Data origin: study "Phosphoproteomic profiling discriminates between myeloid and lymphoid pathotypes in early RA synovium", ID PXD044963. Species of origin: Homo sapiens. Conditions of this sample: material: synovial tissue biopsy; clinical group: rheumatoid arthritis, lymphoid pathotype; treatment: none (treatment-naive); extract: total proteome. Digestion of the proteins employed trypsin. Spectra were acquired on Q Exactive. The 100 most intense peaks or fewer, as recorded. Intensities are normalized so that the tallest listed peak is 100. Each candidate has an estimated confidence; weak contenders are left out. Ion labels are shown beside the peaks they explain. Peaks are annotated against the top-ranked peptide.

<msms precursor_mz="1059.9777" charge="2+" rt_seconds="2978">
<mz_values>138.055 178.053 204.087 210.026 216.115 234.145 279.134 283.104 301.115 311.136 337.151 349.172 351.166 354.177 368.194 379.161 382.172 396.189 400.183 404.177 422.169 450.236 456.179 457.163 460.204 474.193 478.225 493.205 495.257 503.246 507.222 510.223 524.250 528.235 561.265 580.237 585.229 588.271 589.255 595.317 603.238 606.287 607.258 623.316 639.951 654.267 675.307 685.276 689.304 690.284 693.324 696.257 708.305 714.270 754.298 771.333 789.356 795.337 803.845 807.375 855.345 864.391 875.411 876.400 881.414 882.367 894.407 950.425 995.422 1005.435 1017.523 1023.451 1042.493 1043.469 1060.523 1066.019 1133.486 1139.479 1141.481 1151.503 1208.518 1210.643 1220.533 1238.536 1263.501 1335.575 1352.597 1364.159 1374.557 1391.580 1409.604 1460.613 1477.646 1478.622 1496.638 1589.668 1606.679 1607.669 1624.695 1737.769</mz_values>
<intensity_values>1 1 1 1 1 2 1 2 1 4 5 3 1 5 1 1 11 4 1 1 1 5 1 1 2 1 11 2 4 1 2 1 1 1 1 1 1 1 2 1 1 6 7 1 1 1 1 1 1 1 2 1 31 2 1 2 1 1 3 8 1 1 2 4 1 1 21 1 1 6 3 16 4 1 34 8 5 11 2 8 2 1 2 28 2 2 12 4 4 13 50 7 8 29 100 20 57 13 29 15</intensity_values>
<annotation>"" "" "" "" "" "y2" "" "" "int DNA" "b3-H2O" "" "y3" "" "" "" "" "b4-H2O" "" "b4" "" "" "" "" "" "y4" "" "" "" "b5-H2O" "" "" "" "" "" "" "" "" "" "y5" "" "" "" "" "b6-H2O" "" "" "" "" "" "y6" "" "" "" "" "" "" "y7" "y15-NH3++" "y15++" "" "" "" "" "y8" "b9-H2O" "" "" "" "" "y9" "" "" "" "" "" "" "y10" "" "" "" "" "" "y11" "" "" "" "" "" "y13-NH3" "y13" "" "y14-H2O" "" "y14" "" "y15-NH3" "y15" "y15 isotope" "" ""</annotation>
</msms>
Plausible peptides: {"VDNALQSGNSQESVTEQ(-17.03)DSK": "fair"}
Measured neutral mass: 2117.941 Da